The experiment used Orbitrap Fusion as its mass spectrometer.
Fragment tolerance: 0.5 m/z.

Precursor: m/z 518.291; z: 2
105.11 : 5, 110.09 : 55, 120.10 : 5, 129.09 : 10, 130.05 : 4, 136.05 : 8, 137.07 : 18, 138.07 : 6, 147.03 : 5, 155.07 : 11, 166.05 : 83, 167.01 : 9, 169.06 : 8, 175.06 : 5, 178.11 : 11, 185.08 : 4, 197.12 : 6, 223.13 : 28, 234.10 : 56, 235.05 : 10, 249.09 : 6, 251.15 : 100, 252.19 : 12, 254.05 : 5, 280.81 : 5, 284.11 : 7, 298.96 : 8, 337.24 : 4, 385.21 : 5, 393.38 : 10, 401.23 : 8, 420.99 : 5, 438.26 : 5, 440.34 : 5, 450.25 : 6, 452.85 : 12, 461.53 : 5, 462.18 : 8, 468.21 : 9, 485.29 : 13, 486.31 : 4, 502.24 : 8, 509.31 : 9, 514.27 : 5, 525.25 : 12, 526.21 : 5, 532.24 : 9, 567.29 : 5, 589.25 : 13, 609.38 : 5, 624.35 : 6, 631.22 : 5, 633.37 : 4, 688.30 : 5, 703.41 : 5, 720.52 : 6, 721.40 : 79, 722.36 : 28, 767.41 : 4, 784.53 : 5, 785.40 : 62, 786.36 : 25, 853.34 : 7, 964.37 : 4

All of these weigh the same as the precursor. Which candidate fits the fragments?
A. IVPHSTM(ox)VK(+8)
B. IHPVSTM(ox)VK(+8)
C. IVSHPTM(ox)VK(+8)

The answer is B, IHPVSTM(ox)VK(+8).

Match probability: 0.99
Peak labels:
* 110.09 = imm H
* 137.07 = y1-H2O
* 155.07 = y1
* 223.13 = a2
* 251.15 = b2
* 254.05 = y2
* 393.38 = y7^2
* 401.23 = y3
* 452.85 = y8-H2O^2
* 485.29 = y4-NH3
* 486.31 = y4-NH3 13C
* 502.24 = y4
* 509.31 = precursor-H2O^2
* 589.25 = y5
* 688.30 = y6
* 767.41 = y7-H2O
* 785.40 = y7
* 786.36 = y7 13C